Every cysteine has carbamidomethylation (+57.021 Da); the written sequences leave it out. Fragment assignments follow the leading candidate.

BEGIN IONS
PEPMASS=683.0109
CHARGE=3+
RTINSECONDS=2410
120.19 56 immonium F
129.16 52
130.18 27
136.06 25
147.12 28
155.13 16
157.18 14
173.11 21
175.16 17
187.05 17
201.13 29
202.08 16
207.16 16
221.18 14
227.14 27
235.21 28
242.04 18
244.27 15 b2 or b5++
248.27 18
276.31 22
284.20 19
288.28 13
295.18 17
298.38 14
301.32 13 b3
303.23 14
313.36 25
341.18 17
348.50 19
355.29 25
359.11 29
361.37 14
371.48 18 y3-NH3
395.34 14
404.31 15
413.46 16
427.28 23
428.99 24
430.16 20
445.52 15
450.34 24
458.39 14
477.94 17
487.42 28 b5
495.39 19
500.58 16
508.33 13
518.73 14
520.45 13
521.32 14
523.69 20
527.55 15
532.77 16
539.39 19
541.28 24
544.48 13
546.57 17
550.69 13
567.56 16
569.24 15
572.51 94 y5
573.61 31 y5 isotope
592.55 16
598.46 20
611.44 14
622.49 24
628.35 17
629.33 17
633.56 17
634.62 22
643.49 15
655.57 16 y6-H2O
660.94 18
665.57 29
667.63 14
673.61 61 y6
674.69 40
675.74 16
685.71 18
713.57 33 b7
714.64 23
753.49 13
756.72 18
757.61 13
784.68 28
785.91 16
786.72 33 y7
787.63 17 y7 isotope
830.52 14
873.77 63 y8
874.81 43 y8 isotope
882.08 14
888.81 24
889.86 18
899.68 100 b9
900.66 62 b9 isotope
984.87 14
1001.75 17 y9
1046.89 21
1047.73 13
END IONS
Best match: SRGEGPEADFQSLTPSQIK 0.99
Theoretical neutral mass: 2046.0018 Da; Error: +4.4 ppm; Explained intensity: 31%; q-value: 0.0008; Observed mass: 2046.011 Da

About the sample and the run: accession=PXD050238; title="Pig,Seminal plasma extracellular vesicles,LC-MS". Sample source (organism): Sus scrofa domesticus. Proteomics of seminal plasma extracellular vesicles from boars with extremely high or low sperm motility, to find protein biomarkers related to sperm motility. Twelve boars were studied, six per motility group. Experimental condition: strain: Yorkshire; material: seminal plasma extracellular vesicles; extract: ultracentrifugation-isolated vesicles, urea lysis, FASP trypsin digest. The peptides result from digestion with trypsin. MS instrument: Orbitrap Fusion | fragmentation: HCD. Expect fragment mass errors of up to 0.5 m/z.